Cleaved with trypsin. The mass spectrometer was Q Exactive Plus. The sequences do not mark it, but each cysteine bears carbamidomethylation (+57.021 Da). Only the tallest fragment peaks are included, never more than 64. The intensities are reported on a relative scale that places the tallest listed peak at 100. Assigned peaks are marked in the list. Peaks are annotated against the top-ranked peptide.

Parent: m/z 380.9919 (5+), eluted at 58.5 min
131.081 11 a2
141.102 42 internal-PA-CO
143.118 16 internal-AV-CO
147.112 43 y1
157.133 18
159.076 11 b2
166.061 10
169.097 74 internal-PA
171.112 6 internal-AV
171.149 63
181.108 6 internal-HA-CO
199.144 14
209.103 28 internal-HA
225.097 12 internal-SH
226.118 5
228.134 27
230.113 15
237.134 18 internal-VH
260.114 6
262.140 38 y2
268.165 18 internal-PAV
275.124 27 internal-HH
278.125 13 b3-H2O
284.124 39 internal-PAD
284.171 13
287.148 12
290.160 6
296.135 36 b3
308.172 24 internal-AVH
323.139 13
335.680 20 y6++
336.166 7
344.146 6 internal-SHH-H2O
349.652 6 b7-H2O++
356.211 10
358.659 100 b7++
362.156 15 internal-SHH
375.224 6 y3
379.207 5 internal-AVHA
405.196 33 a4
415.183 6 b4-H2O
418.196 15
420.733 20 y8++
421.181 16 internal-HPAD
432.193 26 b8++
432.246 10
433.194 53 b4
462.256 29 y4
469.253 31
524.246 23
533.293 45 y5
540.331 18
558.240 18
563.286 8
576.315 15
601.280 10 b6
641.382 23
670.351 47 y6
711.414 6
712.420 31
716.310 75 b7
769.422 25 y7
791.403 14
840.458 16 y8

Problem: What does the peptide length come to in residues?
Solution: 18 residues.

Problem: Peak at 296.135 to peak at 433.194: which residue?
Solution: The observed gap, 137.059, agrees with the residue mass of histidine (H), 137.059.

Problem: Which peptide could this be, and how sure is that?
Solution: ASHHPADFTPAVHASLDK
Certainty: 0.99

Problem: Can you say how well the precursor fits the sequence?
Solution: Using the theoretical m/z of 380.9918, one obtains an error of +0.2 ppm.

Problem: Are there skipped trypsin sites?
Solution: It has none.